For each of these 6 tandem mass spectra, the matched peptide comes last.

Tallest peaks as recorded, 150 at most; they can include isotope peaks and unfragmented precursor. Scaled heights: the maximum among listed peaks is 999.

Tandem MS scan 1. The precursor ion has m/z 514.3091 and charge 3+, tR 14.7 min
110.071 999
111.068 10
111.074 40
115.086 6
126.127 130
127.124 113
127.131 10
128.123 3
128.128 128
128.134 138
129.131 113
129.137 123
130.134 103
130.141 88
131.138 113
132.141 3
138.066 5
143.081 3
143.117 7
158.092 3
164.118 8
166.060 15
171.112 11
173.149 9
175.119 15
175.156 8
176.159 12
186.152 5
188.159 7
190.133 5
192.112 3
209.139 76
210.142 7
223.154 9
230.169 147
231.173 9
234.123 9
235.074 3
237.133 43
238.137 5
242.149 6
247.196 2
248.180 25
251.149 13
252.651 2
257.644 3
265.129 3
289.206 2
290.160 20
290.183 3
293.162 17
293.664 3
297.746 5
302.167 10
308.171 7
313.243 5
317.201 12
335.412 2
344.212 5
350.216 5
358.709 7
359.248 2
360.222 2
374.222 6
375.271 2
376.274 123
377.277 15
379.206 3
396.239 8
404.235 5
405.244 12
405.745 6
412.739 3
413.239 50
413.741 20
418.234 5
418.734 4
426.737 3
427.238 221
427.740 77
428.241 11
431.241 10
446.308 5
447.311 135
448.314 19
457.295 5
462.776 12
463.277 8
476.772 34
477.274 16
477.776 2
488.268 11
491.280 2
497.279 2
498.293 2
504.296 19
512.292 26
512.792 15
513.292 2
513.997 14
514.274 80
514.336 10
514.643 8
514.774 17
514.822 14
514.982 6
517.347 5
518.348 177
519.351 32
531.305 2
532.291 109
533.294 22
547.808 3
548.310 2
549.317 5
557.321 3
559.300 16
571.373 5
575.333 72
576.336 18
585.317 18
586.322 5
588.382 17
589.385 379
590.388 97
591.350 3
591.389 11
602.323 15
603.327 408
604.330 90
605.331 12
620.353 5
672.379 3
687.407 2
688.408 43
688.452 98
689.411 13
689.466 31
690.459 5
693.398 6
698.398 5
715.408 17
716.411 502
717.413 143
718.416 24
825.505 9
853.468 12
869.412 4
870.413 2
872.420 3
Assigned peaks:
376.274 y1 +K[TMT6plex]
447.311 y2 +A
518.348 y3 +A
589.385 y4 +A
688.452 y5 +V
825.505 y6 +H
317.201 b1 +[TMT6plex]-S
374.222 b2 +G
431.241 b3 +G
532.291 b4 +T
603.327 b5 +A
716.411 b6 +L
853.468 b7 +H
427.238 b7++
476.772 b8++ +V
512.292 b9++ +A
547.808 b10++ +A
359.248 y1-NH3
571.373 y4-H2O
585.317 b5-H2O
698.398 b6-H2O
418.234 b7-H2O++
289.206 a1
504.296 a4
575.333 a5
115.086 int. AA-CO
143.081 int. AA
143.117 int. VA-CO
171.112 int. VA
209.139 int. HV-CO
223.154 int. LH-CO
237.133 int. HV
242.149 int. VAA
251.149 int. LH
308.171 int. HVA
350.216 int. LHV
379.206 int. HVAA
110.071 imm(H)
230.169 intact tag
126.127 tag reporter
127.124 tag reporter
127.131 tag reporter
128.123 tag reporter
128.128 tag reporter
128.134 tag reporter
129.131 tag reporter
129.137 tag reporter
130.134 tag reporter
130.141 tag reporter
131.138 tag reporter
111.074 imm(H) isotope
132.141 tag reporter isotope
210.142 int. HV-CO isotope
231.173 intact tag isotope
238.137 int. HV isotope
377.277 y1 isotope
418.734 b7-H2O++ isotope
427.740 b7++ isotope
428.241 b7++ 2nd isotope
448.314 y2 isotope
477.274 b8++ isotope
477.776 b8++ 2nd isotope
512.792 b9++ isotope
513.292 b9++ 2nd isotope
519.351 y3 isotope
533.294 b4 isotope
548.310 b10++ isotope
576.336 a5 isotope
586.322 b5-H2O isotope
590.388 y4 isotope
591.389 y4 2nd isotope
604.330 b5 isotope
605.331 b5 2nd isotope
717.413 b6 isotope
718.416 b6 2nd isotope
Proposed peptide: [TMT6plex]-SGGTALHVAAAK[TMT6plex]
Estimated confidence: almost certain, 99%
Also possible: none in contention
Modifications: a TMT 6/10/11-plex tag on the N-terminus and a TMT 6/10/11-plex tag on K12
Formula: C62[13C]8H119N17[15N]2O19
Calculated monoisotopic mass: 1539.9139 Da
Cleavages seen: 11 of 11
Order taken from the database: none

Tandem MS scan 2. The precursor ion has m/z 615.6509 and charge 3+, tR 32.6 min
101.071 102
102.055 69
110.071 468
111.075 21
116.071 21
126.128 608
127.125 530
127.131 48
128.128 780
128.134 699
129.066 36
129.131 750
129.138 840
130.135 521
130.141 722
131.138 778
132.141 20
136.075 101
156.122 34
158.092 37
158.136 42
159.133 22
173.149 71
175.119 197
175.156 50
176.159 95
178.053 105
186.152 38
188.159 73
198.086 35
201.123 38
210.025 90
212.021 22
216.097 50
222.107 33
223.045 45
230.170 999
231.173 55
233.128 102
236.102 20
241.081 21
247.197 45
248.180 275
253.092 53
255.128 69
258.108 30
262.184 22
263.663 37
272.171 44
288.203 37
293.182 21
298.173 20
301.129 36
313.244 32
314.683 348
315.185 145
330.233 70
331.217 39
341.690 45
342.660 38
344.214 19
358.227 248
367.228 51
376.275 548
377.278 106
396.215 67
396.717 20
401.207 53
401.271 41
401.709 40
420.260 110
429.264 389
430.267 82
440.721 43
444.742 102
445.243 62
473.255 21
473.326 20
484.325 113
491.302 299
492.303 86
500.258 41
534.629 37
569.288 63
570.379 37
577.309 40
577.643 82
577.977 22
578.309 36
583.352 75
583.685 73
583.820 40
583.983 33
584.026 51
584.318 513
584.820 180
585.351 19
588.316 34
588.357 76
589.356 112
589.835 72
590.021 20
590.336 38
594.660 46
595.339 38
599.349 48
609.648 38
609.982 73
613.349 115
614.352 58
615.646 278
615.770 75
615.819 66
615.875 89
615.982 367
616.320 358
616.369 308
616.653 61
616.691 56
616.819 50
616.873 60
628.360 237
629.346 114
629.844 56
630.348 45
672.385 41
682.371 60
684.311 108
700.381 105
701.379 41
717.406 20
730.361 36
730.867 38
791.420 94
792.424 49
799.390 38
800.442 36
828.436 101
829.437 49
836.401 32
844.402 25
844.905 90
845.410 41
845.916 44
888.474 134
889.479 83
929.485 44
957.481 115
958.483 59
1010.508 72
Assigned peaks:
376.275 y1 +K[TMT6plex]
491.302 y2 +D
628.360 y3 +H
314.683 y3++
791.420 y4 +Y
396.215 y4++
888.474 y5 +P
444.742 y5++
358.227 b1 +[TMT6plex]-Q
429.264 b2 +A
613.349 b4 +PS
700.381 b5 +S
828.436 b6 +Q
957.481 b7 +E
500.258 y6-H2O++
595.339 b4-H2O
682.371 b5-H2O
330.233 a1
401.271 a2
585.351 a4
672.385 a5
800.442 a6
929.485 a7
609.648 precursor-H2O+++
609.982 precursor-NH3+++
198.086 int. SQ-H2O
216.097 int. SQ
253.092 int. HD
258.108 int. QE
301.129 int. YH
101.071 imm(Q)
102.055 imm(E)
110.071 imm(H)
136.075 imm(Y)
230.170 intact tag
126.128 tag reporter
127.125 tag reporter
127.131 tag reporter
128.128 tag reporter
128.134 tag reporter
129.131 tag reporter
129.138 tag reporter
130.135 tag reporter
130.141 tag reporter
131.138 tag reporter
111.075 imm(H) isotope
132.141 tag reporter isotope
231.173 intact tag isotope
315.185 y3++ isotope
377.278 y1 isotope
396.717 y4++ isotope
430.267 b2 isotope
445.243 y5++ isotope
492.303 y2 isotope
614.352 b4 isotope
701.379 b5 isotope
792.424 y4 isotope
829.437 b6 isotope
889.479 y5 isotope
958.483 b7 isotope
Proposed peptide: [TMT6plex]-QAPSSQEPYHDK[TMT6plex]
Estimated confidence: almost certain, 99%
Also possible: none in contention
Modifications: a TMT 6/10/11-plex tag on the N-terminus and a TMT 6/10/11-plex tag on K12
Formula: C75[13C]8H127N19[15N]2O26
Calculated monoisotopic mass: 1843.9470 Da
Cleavages seen: 10 of 11
Order taken from the database: P3-S4

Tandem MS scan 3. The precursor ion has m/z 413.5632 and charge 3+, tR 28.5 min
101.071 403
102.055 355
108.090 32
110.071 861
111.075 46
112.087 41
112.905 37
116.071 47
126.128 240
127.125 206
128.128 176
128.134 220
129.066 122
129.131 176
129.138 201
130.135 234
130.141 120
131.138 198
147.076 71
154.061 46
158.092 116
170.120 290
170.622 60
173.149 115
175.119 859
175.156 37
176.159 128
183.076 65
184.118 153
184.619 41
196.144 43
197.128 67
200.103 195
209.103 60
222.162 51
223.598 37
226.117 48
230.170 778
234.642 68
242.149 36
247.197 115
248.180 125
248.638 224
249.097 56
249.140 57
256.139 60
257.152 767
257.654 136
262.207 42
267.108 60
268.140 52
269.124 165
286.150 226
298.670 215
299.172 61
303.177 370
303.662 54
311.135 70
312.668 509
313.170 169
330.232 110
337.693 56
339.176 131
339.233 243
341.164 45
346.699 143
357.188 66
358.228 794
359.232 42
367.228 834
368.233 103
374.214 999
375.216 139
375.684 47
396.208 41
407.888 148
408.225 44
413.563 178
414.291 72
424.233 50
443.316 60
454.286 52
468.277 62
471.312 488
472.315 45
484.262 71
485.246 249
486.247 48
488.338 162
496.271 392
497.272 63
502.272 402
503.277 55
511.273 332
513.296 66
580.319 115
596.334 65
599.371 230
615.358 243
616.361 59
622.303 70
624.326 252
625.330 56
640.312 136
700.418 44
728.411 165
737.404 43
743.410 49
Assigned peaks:
175.119 y1 +R
303.177 y2 +Q
374.214 y3 +A
502.272 y4 +Q
615.358 y5 +L
743.410 y6 +Q
367.228 b1 +[TMT6plex]-H
184.118 b1++
496.271 b2 +E
248.638 b2++
624.326 b3 +Q
312.668 b3++
158.092 y1-NH3
286.150 y2-NH3
357.188 y3-NH3
484.262 y4-H2O
485.246 y4-NH3
303.662 b3-H2O++
424.233 b5-H2O++
339.233 a1
468.277 a2
596.334 a3
407.888 precursor-NH3+++
413.563 precursor+++
200.103 int. QA
242.149 int. QL
101.071 imm(Q)
102.055 imm(E)
110.071 imm(H)
112.087 imm(R-NH3)
230.170 intact tag
126.128 tag reporter
127.125 tag reporter
128.128 tag reporter
128.134 tag reporter
129.131 tag reporter
129.138 tag reporter
130.135 tag reporter
130.141 tag reporter
131.138 tag reporter
111.075 imm(H) isotope
184.619 b1++ isotope
249.140 b2++ isotope
313.170 b3++ isotope
368.233 b1 isotope
375.216 y3 isotope
408.225 precursor-NH3+++ isotope
486.247 y4-NH3 isotope
497.272 b2 isotope
503.277 y4 isotope
616.361 y5 isotope
625.330 b3 isotope
Proposed peptide: [TMT6plex]-HEQLQAQR
Estimated confidence: almost certain, 99%
Also possible: none in contention
Modifications: a TMT 6/10/11-plex tag on the N-terminus
Formula: C49[13C]4H88N17[15N]O16
Calculated monoisotopic mass: 1237.6730 Da
Cleavages seen: 7 of 7
Order taken from the database: none

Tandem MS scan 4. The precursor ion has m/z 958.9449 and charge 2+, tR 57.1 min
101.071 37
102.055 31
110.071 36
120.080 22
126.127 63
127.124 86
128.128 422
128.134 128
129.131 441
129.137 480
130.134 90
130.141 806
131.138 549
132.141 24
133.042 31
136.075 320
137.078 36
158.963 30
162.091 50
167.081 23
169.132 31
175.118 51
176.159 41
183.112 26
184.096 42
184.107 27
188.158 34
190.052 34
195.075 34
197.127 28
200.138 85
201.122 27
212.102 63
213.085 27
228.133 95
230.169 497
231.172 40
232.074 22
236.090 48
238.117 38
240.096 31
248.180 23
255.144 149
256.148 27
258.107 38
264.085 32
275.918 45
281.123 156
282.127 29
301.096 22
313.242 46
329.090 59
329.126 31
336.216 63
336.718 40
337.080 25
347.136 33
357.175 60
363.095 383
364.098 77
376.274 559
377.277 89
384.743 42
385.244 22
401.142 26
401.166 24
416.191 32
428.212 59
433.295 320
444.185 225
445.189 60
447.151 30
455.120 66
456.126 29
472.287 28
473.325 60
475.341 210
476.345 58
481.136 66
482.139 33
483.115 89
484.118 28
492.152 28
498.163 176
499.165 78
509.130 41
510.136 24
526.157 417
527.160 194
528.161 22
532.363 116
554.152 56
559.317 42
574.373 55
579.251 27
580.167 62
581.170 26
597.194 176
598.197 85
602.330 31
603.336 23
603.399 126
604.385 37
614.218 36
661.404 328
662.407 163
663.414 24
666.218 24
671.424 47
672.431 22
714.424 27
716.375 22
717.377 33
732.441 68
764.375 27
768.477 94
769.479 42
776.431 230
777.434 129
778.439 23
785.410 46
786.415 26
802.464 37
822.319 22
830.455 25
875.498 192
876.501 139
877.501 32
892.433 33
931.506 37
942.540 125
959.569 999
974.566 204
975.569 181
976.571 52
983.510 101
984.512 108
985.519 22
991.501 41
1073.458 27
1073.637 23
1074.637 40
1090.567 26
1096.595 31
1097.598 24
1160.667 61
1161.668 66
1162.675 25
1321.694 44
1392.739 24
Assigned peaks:
175.118 y1 +R
472.287 y4 +PVT
559.317 y5 +S
785.410 y7 +PE
983.510 y9 +PT
1096.595 y10 +L
190.052 b1 +[Acetyl]-M[Oxidation]
447.151 b3 +QE
101.071 imm(Q)
102.055 imm(E)
126.127 tag reporter
127.124 tag reporter
128.128 tag reporter
128.134 tag reporter
129.131 tag reporter
129.137 tag reporter
130.134 tag reporter
130.141 tag reporter
131.138 tag reporter
132.141 tag reporter isotope
786.415 y7 isotope
984.512 y9 isotope
985.519 y9 2nd isotope
1097.598 y10 isotope
Proposed peptide: [Acetyl]-M[Oxidation]QEM[Oxidation]NLLPTPESPVTR
Estimated confidence: highly likely, 90%
Also possible: none in contention
Modifications: acetylation on the N-terminus, oxidation on M1 and oxidation on M4
Formula: C80H133N21O29S2
Calculated monoisotopic mass: 1915.9020 Da
Cleavages seen: 8 of 15
Order taken from the database: Q2-E3, M4-L6, P8-T9, P10-E11, P13-T15

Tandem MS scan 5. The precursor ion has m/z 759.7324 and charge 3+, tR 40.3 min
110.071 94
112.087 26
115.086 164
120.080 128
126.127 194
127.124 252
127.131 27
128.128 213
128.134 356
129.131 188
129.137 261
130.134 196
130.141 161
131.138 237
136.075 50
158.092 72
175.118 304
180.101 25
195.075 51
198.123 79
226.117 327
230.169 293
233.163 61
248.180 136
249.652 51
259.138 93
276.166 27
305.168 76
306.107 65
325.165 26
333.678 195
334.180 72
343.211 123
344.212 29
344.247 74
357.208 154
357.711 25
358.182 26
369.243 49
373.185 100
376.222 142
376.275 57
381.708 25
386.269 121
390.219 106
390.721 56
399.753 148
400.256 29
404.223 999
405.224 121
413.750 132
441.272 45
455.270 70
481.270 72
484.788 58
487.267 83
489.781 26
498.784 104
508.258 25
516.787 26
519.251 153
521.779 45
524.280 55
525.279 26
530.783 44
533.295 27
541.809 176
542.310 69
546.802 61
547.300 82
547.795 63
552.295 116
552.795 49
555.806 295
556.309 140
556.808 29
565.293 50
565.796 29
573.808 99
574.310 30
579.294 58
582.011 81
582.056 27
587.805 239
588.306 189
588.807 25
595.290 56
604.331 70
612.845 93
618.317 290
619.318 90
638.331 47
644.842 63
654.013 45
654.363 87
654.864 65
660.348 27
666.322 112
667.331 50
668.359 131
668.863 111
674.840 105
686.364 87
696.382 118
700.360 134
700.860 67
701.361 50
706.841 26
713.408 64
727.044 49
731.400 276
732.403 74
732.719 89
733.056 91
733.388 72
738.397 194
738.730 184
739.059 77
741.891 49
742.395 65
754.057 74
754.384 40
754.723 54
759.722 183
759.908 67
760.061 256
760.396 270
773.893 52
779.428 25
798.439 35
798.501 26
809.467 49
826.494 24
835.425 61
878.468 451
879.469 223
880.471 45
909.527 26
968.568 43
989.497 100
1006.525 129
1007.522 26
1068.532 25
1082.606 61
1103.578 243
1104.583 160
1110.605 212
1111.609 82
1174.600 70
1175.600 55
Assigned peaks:
175.118 y1 +R
276.166 y2 +T
404.223 y4 +GA
519.251 y5 +D
618.317 y6 +V
731.400 y7 +I
878.468 y8 +F
1006.525 y9 +Q
1103.578 y10 +P
552.295 y10++
386.269 b1 +[TMT6plex]-R
713.408 b4 +PTE
357.208 b4++
826.494 b5 +L
413.750 b5++
487.267 b6++ +M[Oxidation]
530.783 b7++ +S
1174.600 b8 +N
587.805 b8++
700.360 b10++ +PQ
773.893 b11++ +F
158.092 y1-NH3
259.138 y2-NH3
989.497 y9-NH3
696.382 b4-NH3
809.467 b5-NH3
909.527 b6-CH4SO
521.779 b7-H2O++
1110.605 b8-CH4SO
579.294 b8-NH3++
798.501 a5
738.397 precursor-CH4SO+++
754.057 precursor-NH3+++
198.123 int. PQ-CO
226.117 int. PQ
373.185 int. PQF
112.087 imm(R-NH3)
120.080 imm(F)
230.169 intact tag
126.127 tag reporter
127.124 tag reporter
127.131 tag reporter
128.128 tag reporter
128.134 tag reporter
129.131 tag reporter
129.137 tag reporter
130.134 tag reporter
130.141 tag reporter
131.138 tag reporter
357.711 b4++ isotope
405.224 y4 isotope
552.795 y10++ isotope
588.306 b8++ isotope
588.807 b8++ 2nd isotope
619.318 y6 isotope
700.860 b10++ isotope
701.361 b10++ 2nd isotope
732.403 y7 isotope
738.730 precursor-CH4SO+++ isotope
739.059 precursor-CH4SO+++ 2nd isotope
879.469 y8 isotope
880.471 y8 2nd isotope
1007.522 y9 isotope
1104.583 y10 isotope
1111.609 b8-CH4SO isotope
1175.600 b8 isotope
Proposed peptide: [TMT6plex]-RPTELM[Oxidation]SNPQFIVDGATR
Estimated confidence: almost certain, 99%
Also possible: none in contention
Modifications: a TMT 6/10/11-plex tag on the N-terminus and oxidation on M6
Formula: C95[13C]4H162N27[15N]O31S
Calculated monoisotopic mass: 2276.1786 Da
Cleavages seen: 14 of 17
Order taken from the database: P2-E4, G15-A16

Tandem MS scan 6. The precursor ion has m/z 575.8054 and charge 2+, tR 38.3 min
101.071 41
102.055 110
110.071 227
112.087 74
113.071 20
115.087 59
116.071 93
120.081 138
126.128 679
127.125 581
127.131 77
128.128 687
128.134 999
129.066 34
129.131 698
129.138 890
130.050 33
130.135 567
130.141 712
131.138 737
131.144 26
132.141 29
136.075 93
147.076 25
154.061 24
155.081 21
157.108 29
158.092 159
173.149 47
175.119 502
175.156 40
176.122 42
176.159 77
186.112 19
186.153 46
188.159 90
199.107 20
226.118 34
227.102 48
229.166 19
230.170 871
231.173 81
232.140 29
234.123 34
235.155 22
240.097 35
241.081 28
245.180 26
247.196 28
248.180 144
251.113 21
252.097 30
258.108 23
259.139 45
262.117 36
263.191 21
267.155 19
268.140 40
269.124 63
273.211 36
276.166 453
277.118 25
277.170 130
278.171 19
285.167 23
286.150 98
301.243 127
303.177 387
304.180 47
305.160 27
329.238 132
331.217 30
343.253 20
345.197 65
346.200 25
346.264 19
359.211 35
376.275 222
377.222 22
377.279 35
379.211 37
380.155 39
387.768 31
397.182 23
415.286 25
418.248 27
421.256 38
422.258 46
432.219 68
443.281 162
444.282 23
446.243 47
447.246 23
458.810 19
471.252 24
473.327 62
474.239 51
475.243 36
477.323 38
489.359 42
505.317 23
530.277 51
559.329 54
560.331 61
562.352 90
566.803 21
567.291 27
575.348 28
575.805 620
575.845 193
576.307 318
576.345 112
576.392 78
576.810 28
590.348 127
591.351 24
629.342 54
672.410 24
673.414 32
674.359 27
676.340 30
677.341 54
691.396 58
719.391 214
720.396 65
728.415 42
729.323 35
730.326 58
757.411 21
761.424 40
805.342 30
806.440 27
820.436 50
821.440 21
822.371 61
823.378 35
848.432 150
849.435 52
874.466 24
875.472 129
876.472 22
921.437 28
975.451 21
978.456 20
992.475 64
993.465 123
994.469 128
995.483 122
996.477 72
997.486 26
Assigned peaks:
175.119 y1 +R
303.177 y2 +Q
432.219 y3 +E
822.371 y6 +NFE
329.238 b1 +[TMT6plex]-V
443.281 b2 +N
590.348 b3 +F
719.391 b4 +E
848.432 b5 +E
157.108 y1-H2O
158.092 y1-NH3
285.167 y2-H2O
286.150 y2-NH3
805.342 y6-NH3
301.243 a1
415.286 a2
562.352 a3
691.396 a4
820.436 a5
566.803 precursor-H2O++
567.291 precursor-NH3++
575.805 precursor++
101.071 imm(Q)
102.055 imm(E)
112.087 imm(R-NH3)
120.081 imm(F)
230.170 intact tag
126.128 tag reporter
127.125 tag reporter
127.131 tag reporter
128.128 tag reporter
128.134 tag reporter
129.131 tag reporter
129.138 tag reporter
130.135 tag reporter
130.141 tag reporter
131.138 tag reporter
131.144 tag reporter
132.141 tag reporter isotope
176.122 y1 isotope
231.173 intact tag isotope
304.180 y2 isotope
444.282 b2 isotope
576.307 precursor++ isotope
576.810 precursor++ 2nd isotope
591.351 b3 isotope
720.396 b4 isotope
821.440 a5 isotope
823.378 y6 isotope
849.435 b5 isotope
Proposed peptide: [TMT6plex]-VNFEEQR
Estimated confidence: almost certain, 99%
Also possible: none in contention
Modifications: a TMT 6/10/11-plex tag on the N-terminus
Formula: C47[13C]4H80N13[15N]O16
Calculated monoisotopic mass: 1149.5981 Da
Cleavages seen: 6 of 6
Order taken from the database: none

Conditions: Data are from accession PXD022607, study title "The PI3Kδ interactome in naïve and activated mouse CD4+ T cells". Source organism: Mus musculus. Sample details: material: CD4+ T cell blasts; extract: streptavidin affinity purification; mixed: p110δ-AviTag vs control pull-down, unstimulated vs TCR-stimulated. Proteolytic enzyme: trypsin. Measured on Q Exactive Plus (HCD).